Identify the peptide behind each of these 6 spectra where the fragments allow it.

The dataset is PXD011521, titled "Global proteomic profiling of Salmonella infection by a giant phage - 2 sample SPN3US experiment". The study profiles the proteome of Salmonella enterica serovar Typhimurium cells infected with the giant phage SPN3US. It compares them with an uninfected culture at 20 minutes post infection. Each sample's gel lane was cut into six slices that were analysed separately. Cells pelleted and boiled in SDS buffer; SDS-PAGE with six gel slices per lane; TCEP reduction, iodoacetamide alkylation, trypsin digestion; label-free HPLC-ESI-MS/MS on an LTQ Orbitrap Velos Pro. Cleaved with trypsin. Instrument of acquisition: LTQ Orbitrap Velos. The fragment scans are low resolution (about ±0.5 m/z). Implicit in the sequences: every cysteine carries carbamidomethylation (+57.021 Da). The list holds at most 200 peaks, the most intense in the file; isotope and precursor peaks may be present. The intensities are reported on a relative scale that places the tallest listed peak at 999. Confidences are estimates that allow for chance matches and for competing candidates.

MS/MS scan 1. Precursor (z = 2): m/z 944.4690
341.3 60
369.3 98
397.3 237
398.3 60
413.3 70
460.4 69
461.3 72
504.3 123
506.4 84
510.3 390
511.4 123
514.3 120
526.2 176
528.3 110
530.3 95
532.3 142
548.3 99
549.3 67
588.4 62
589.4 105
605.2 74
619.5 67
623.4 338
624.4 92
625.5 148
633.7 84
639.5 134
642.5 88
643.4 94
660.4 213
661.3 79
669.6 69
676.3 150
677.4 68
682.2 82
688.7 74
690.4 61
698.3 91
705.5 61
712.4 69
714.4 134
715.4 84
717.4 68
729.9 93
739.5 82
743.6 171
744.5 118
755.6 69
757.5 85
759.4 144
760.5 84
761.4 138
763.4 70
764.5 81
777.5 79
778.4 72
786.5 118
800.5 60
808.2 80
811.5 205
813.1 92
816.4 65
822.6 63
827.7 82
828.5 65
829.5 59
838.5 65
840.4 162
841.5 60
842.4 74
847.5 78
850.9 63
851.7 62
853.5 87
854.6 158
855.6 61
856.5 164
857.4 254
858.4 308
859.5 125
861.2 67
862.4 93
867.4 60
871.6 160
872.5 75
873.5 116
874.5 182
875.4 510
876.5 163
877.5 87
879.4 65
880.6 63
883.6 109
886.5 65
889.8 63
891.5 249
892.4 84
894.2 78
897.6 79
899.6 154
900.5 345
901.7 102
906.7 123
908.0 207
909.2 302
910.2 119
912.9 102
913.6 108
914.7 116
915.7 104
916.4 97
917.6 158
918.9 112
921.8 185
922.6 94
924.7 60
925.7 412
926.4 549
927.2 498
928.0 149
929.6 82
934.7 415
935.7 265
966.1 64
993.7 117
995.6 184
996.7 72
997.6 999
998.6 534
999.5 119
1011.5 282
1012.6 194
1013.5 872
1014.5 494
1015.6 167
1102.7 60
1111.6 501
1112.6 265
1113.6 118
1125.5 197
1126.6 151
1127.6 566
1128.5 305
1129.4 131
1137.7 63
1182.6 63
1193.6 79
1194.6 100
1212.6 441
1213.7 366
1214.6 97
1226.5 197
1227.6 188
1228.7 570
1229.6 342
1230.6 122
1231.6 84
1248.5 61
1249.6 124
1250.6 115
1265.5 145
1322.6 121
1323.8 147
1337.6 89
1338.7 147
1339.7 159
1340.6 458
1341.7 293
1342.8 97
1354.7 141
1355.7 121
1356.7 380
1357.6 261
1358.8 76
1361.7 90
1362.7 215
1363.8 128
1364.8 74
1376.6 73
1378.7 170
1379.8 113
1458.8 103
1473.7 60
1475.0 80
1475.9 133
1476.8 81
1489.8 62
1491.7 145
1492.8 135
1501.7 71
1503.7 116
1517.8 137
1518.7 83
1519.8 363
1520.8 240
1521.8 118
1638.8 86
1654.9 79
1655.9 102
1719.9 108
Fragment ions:
397.3 y3 +YSK
510.3 y4 +L
623.4 y5 +I
786.5 y6 +Y
900.5 y7 +N
1013.5 y8 +P(ox)
1127.6 y9 +N
1228.7 y10 +T
1356.7 y11 +Q
1519.8 y12 +Y
1719.9 y14 +SL
909.2 y15^2 +P
369.3 b4
532.3 b5 +Y
660.4 b6 +Q
761.4 b7 +T
875.4 b8 +N
1102.7 b10 +P(ox)N
1378.7 b12 +YI
1491.7 b13 +L
1654.9 b14 +Y
1338.7 y11-18
1339.7 y11-17
514.3 b5-18
643.4 b6-17
1361.7 b12-17
341.3 a4
504.3 a5
398.3 y3 isotope
511.4 y4 isotope
624.4 y5 isotope
661.3 b6 isotope
876.5 b8 isotope
901.7 y7 isotope
1014.5 y8 isotope
1128.5 y9 isotope
1229.6 y10 isotope
1357.6 y11 isotope
1379.8 b12 isotope
1492.8 b13 isotope
1520.8 y12 isotope
Likeliest peptide: APSLYQTNP(ox)NYILYSK
Match probability: 60%
Could also be: APSLYQTNP(ox)NYLLYSK, probability 15%
The sequence fits with Ile and with Leu.

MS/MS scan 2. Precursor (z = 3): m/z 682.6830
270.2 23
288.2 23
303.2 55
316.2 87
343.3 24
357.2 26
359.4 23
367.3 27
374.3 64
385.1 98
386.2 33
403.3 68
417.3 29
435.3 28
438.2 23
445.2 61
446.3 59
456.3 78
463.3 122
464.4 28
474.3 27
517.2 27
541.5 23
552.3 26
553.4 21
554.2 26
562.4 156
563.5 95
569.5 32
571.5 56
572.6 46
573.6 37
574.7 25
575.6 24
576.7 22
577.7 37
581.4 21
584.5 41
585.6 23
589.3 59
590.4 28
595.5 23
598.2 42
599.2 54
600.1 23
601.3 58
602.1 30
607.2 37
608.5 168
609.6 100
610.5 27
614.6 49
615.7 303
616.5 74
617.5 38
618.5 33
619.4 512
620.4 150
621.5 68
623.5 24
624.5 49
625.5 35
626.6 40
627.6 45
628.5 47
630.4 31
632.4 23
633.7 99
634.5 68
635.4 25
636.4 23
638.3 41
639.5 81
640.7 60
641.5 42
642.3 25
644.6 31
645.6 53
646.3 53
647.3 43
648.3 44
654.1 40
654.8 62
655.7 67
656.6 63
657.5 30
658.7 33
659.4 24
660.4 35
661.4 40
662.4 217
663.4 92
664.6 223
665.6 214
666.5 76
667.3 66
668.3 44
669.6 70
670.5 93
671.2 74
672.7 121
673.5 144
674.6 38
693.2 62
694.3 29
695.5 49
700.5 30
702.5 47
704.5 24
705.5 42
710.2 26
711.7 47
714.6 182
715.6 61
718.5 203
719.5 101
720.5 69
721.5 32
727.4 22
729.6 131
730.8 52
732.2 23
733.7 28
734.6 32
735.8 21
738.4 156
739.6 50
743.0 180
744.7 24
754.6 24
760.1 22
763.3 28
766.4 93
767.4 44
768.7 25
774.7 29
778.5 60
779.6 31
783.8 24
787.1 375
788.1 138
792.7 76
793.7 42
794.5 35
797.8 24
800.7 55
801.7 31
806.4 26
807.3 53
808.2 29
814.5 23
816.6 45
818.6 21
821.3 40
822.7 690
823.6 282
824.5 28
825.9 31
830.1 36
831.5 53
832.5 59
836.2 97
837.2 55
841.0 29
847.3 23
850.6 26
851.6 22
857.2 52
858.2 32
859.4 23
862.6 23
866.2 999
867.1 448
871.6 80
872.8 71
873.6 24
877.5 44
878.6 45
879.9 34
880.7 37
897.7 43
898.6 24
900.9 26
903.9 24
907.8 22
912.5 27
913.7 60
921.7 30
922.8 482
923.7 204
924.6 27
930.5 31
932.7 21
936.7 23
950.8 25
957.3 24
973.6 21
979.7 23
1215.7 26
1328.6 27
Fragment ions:
463.3 y5
562.4 y6 +V
619.4 y7 +G
718.5 y8 +V
831.5 y9 +L
973.6 y11 +AA
615.7 y14^2 +GSI
288.2 b3 +DAT
435.3 b4 +F
662.4 b6 +QV
1215.7 b13
608.5 b13^2
714.6 b15^2 +LV
464.4 y5 isotope
620.4 y7 isotope
663.4 b6 isotope
719.5 y8 isotope
Likeliest peptide: DATFQVPGGSIAALVGVN(deam)GSGK
Match probability: 85%
Could also be: SDLSADINEHLIVELYSK, probability 5%
Different peptides fit this precursor.
Explained intensity: 17%
Bonds covered: 10 of 21
Order taken from the database: D1-T3, Q5-V6, P7-G8, G9-I11, N18-K22

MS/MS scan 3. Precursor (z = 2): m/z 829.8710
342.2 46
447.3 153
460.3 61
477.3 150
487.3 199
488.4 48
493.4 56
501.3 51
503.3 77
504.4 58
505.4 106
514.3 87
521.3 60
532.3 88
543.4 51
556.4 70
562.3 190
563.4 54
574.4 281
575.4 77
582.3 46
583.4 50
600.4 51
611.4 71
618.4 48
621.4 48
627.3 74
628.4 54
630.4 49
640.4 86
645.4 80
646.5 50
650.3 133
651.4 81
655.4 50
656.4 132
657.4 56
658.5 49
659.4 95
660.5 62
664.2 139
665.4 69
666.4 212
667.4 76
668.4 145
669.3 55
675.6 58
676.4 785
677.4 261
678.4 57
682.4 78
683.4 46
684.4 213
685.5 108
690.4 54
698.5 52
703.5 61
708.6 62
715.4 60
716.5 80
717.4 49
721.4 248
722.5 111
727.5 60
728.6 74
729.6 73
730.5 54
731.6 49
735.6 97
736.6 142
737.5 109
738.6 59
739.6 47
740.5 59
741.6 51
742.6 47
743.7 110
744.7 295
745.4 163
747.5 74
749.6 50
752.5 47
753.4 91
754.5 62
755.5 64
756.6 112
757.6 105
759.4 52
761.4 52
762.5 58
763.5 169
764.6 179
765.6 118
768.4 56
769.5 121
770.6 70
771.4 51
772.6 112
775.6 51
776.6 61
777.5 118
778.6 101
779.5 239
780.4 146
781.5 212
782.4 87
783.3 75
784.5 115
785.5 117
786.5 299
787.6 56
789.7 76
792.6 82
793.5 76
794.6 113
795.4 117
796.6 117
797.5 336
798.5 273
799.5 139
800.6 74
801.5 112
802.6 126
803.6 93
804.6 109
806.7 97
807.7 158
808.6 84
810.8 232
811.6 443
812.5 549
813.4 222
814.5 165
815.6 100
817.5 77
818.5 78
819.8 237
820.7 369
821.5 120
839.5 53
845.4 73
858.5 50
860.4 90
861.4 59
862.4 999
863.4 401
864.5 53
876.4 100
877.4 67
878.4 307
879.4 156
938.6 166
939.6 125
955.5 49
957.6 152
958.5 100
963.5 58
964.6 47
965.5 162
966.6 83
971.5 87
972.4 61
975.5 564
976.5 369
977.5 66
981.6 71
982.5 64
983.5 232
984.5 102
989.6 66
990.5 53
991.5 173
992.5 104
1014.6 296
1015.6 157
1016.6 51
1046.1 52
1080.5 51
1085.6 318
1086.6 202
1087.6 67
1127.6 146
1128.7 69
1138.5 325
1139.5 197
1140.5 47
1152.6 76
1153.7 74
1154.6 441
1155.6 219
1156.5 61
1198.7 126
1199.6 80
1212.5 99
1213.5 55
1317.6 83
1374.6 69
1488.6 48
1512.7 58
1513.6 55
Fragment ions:
447.3 y4
562.3 y5 +D
676.4 y6 +N
878.4 y7 +W(ox)
991.5 y8 +L
1154.6 y9 +Y
1317.6 y10 +Y
1374.6 y11 +G
716.5 y12^2 +G
1488.6 y13 +G
801.5 y14^2 +L
342.2 b5
505.4 b6 +Y
668.4 b7 +Y
781.5 b8 +L
983.5 b9 +W(ox)
1212.5 b11 +ND
1512.7 b14 +NAD
487.3 b6-18
763.5 b8-18
965.5 b9-18
477.3 a6
650.3 b7-18 or y10-18^2
659.4 y10^2 or y6-17
820.7 precursor-18^2
488.4 b6-18 isotope
563.4 y5 isotope
669.3 b7 isotope
677.4 y6 isotope
782.4 b8 isotope
879.4 y7 isotope
966.6 b9-18 isotope
984.5 b9 isotope
992.5 y8 isotope
1155.6 y9 isotope
1213.5 b11 isotope
1513.6 b14 isotope
Likeliest peptide: GLGGGYYLW(ox)NDNADK
Match probability: 70%
Could also be: none close

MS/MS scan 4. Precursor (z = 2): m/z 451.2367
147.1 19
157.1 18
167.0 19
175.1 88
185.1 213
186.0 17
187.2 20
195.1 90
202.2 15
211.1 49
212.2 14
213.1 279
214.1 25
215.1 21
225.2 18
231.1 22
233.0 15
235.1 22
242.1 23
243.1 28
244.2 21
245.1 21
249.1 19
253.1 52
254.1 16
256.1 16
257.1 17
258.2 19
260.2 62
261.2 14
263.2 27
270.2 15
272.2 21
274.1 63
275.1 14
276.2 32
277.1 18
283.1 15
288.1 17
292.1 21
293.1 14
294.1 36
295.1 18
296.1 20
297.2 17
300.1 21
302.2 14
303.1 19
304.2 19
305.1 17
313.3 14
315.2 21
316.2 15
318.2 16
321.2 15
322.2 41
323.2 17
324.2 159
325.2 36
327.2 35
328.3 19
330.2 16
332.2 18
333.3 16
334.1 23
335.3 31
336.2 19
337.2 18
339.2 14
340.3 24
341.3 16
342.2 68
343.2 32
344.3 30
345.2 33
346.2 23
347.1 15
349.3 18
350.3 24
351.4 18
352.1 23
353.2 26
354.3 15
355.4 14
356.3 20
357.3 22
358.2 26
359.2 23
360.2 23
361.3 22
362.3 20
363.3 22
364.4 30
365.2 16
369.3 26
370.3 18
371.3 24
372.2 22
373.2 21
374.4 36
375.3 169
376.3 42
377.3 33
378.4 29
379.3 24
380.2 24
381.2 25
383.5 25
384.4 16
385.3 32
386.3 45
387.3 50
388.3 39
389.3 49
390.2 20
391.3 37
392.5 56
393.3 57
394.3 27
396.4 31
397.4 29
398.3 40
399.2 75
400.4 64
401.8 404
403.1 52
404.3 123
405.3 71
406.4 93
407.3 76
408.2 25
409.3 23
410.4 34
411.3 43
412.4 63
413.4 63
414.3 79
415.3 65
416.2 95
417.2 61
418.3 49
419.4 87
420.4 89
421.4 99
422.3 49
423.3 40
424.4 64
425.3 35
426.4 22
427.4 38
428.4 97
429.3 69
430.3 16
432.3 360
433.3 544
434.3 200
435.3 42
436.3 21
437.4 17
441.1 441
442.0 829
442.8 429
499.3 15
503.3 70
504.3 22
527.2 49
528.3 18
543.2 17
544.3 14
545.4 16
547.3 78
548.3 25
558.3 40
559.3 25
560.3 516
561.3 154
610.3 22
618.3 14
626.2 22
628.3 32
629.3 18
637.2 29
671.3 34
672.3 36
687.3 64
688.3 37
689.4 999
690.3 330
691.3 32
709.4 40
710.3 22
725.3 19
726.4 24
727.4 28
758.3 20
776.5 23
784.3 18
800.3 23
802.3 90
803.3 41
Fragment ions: no assignments
Likeliest peptide: unknown

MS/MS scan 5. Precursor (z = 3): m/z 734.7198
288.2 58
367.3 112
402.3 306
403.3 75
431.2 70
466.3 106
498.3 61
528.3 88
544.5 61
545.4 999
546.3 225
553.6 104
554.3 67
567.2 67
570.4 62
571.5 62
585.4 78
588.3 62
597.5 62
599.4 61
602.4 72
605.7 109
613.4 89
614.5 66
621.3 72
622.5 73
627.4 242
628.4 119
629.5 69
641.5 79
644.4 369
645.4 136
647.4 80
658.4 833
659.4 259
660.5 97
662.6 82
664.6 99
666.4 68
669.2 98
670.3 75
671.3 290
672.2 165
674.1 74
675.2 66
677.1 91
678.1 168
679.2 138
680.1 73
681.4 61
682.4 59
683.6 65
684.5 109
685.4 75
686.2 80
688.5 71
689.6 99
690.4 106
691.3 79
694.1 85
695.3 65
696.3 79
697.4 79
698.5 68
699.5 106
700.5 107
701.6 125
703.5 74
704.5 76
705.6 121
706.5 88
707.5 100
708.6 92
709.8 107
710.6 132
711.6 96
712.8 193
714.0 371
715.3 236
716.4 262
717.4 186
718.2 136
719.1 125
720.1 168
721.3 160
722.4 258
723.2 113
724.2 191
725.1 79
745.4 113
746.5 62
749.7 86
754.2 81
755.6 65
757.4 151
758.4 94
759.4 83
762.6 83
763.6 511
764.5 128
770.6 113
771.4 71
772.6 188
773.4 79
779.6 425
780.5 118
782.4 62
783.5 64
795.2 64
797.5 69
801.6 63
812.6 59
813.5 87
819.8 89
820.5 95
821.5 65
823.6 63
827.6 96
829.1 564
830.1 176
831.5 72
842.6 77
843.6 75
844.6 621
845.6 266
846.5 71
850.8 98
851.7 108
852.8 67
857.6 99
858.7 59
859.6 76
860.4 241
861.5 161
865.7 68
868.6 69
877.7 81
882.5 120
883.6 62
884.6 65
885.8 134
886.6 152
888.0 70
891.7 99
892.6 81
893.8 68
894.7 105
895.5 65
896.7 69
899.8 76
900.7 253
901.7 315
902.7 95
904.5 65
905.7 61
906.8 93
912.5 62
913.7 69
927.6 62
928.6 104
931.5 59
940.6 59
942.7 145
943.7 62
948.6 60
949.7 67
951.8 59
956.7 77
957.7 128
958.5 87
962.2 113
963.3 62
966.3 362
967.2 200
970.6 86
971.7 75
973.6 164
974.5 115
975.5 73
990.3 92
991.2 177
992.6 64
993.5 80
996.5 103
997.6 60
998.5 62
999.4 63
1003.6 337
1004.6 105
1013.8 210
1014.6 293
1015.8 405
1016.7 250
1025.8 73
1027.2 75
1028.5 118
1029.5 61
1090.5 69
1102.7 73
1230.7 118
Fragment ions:
288.2 y2 +IR
545.4 y4 +EK
658.4 y5 +L
757.4 y6 +V
844.6 y7 +S
973.6 y8 +E
779.6 y14^2
829.1 y15^2 +V
886.6 y16^2 +N(deam)
431.2 b4
1014.6 b19^2
627.4 b6-18
528.3 b5-18 or y4-17
628.4 b6-18 isotope
659.4 y5 isotope
758.4 y6 isotope
845.6 y7 isotope
974.5 y8 isotope
Likeliest peptide: GLM(ox)LN(deam)VTDPASIESVLEKIR
Match probability: 90%
Could also be: none close
Explained intensity: 22%
Bonds covered: 10 of 19
Order taken from the database: G1-L4, T7-I12, E17-K18

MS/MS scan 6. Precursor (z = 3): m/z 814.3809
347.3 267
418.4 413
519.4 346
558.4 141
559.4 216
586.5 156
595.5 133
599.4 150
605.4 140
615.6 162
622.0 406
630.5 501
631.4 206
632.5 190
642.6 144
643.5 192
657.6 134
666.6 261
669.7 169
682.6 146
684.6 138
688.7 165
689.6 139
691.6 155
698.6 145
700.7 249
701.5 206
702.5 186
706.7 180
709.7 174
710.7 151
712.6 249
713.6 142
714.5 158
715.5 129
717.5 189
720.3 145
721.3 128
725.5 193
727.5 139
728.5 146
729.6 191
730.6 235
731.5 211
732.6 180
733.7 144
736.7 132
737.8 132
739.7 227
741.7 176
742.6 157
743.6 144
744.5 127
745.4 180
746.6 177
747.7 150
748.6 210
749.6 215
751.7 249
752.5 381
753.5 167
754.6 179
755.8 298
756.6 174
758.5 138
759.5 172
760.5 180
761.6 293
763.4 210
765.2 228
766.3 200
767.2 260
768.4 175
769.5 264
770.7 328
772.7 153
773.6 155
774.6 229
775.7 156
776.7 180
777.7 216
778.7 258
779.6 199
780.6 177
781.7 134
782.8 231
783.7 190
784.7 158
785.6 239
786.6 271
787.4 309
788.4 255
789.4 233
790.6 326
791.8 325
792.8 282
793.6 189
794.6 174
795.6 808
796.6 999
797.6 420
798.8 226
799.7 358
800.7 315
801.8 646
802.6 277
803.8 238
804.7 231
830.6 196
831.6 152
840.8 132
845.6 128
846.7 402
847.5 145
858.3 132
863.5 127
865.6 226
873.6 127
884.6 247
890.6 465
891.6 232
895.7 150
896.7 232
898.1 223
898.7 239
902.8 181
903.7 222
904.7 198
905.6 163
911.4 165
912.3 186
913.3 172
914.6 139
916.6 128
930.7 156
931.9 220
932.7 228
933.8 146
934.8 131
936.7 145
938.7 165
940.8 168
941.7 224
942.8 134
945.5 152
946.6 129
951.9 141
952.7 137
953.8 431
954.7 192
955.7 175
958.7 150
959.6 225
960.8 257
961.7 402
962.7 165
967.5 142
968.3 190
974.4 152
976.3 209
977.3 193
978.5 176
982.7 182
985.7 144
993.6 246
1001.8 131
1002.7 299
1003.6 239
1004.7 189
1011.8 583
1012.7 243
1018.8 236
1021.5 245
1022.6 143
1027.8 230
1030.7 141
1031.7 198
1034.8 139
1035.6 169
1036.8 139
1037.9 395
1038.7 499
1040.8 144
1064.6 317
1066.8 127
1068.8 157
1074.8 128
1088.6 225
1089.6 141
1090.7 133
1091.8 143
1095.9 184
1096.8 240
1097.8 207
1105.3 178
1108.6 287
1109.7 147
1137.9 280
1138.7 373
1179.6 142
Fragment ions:
347.3 y3 +TVK
418.4 y4 +A
519.4 y5 +T
761.6 y7 +Q(deam)I
890.6 y8 +E
1021.5 y9 +M
1108.6 y10 +S
1179.6 y11 +A
559.4 b5
891.6 y8 isotope
1022.6 y9 isotope
1109.7 y10 isotope
Likeliest peptide: TEEQASSVEETAASMEQ(deam)ITATVK
Match probability: 45%
Could also be: TEEQASSVEETAASMEQITATVK with an M+1 precursor, probability 45%
Either deamidation, or the instrument picked a heavier isotope.